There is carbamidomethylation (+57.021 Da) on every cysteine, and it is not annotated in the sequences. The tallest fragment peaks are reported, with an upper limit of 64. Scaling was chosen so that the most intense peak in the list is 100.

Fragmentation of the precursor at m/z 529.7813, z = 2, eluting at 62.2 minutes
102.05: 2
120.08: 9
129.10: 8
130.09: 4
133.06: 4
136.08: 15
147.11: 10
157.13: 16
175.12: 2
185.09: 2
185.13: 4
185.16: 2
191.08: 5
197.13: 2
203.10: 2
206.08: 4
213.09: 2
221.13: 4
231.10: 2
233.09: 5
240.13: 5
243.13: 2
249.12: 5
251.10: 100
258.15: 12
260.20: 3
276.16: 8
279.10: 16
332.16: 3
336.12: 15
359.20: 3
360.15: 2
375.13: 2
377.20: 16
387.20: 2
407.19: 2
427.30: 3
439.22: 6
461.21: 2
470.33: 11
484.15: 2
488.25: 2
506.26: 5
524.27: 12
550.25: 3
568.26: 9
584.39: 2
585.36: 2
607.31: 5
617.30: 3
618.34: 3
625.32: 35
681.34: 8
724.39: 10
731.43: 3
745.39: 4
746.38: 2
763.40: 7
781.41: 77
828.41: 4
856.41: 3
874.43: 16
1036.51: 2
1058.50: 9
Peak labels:
- 129.10: y1-18
- 130.09: y1-17
- 147.11: y1
- 157.13: a2
- 185.13: b2
- 260.20: y2
- 470.33: y4
- 585.36: y5
- 745.39: y6
- 874.43: y7
Peptide call: AIECDPLLK (fairly high)
PTMs: only the fixed ones
Elemental formula: C46H79N11O15S
Mass error: +0.3 ppm
Intensity explained: 14%
Bond coverage: 6 of 8
Order not shown by the fragments: A1-I2, P6-L7
Further peaks fit a co-eluting peptide: DYGVTFTEK, 2+, precursor 530.25. Ions: y2 276.16, b2 279.10, b3 336.12, y3 377.20, y4 524.27, y5 625.32, y6 724.39, y7 781.41

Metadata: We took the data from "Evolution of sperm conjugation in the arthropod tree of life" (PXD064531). Recorded for this sample: organism: Cuerna striata; material: spermatostyles (pooled from several males); extract: SDS-PAGE gel slice, in-gel tryptic digest; fraction: gel slice 3. Peptides were produced with trypsin as the protease. For these measurements the instrument was Orbitrap Fusion Lumos.